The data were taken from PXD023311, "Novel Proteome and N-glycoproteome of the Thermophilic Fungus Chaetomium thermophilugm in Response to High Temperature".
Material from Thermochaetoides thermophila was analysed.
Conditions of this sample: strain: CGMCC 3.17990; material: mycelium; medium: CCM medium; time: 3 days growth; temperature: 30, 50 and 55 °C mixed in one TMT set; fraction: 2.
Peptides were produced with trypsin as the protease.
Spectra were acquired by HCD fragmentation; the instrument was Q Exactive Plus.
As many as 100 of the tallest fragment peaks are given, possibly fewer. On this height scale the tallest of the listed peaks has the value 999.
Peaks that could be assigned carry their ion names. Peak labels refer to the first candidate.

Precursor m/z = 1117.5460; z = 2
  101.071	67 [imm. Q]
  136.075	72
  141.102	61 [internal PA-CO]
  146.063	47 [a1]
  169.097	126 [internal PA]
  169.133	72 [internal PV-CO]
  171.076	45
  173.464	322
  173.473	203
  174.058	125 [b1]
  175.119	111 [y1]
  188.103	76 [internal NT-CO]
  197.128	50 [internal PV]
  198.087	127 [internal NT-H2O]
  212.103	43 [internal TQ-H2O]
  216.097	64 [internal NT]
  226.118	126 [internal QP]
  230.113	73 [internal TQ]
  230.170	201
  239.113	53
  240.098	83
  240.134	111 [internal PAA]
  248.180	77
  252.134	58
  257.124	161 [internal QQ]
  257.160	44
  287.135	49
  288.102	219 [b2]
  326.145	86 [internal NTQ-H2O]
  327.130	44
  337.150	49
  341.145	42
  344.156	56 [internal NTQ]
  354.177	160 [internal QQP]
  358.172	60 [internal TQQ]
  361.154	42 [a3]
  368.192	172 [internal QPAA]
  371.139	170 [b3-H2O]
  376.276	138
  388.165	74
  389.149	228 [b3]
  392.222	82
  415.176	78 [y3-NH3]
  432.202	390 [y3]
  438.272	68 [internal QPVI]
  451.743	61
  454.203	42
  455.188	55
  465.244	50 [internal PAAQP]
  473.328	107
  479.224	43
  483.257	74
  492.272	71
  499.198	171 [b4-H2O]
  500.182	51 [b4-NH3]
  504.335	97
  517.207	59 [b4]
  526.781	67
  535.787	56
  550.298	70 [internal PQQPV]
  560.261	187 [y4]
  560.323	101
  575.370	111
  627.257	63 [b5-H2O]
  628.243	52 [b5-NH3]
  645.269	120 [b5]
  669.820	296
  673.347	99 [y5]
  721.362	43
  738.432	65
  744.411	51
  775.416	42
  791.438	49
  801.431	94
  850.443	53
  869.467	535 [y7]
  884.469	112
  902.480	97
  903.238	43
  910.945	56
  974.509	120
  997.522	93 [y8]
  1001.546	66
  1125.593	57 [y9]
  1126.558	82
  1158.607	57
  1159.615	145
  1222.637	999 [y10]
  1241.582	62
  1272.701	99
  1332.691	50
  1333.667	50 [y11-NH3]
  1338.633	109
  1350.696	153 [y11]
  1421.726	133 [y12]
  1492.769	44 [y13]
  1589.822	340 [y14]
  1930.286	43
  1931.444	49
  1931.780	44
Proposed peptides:
  [+42.0106]-MNTQQPAAQPQQPVIQPC[+57.0215]R - 99%
PTMs: acetylation on the N-terminus and carbamidomethylation on C18
Molecular formula: C93H152N30O30S2
Precursor mass error: +1.9 ppm
Bond coverage: 16 of 18
Protein: Calcium/calmodulin dependent protein kinase-like protein (CTHT_0016150, G0S266)
Species: Chaetomium thermophilum
Precursor neutral mass: 2233.077 Da
Order not fixed by the main ion series: P13-V14, P17-C18